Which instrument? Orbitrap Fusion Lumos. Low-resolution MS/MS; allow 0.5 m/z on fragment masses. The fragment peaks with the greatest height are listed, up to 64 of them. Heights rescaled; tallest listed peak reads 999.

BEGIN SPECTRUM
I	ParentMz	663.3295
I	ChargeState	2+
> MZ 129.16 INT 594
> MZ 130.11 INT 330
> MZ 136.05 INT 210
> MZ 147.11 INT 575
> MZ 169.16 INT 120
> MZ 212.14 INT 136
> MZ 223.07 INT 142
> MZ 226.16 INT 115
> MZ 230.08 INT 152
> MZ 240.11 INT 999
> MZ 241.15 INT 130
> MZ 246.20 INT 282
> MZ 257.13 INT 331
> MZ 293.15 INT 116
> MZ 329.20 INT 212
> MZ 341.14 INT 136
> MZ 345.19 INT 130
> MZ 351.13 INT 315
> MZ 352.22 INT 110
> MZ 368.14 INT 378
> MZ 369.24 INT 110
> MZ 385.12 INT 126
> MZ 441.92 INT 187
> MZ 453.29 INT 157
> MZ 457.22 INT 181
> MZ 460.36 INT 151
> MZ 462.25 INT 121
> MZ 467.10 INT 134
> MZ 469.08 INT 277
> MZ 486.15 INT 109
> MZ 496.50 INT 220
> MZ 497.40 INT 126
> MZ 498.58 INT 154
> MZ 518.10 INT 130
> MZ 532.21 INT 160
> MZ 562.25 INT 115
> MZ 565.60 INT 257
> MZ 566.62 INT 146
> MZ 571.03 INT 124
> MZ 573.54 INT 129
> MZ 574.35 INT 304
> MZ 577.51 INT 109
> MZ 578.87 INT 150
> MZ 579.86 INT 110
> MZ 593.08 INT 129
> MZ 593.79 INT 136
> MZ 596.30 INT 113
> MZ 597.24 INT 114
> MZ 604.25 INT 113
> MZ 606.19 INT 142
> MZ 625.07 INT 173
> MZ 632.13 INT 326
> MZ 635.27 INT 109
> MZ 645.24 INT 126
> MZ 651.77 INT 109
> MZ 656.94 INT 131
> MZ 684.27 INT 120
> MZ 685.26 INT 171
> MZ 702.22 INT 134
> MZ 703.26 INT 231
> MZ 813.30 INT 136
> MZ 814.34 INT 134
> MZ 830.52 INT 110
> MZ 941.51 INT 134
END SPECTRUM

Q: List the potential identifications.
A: [-17.0265]-QQQQQQNDVVK (prob. 0.99)

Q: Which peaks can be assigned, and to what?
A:
b2	240.11
y1-H2O	129.16
y1	147.11
b3	368.14
b3-NH3	351.13
y5	574.35
y2	246.20
y4	460.36
b2-NH3	223.07
b5-H2O	606.19
a2	212.14
y8-NH3	941.51
y3	345.19
b3-NH3 13C	352.22
b3 13C	369.24
y7	830.52

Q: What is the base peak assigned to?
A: The signal at m/z 240.11 is annotated b2: the first 2 residues (QQ), charge 1+.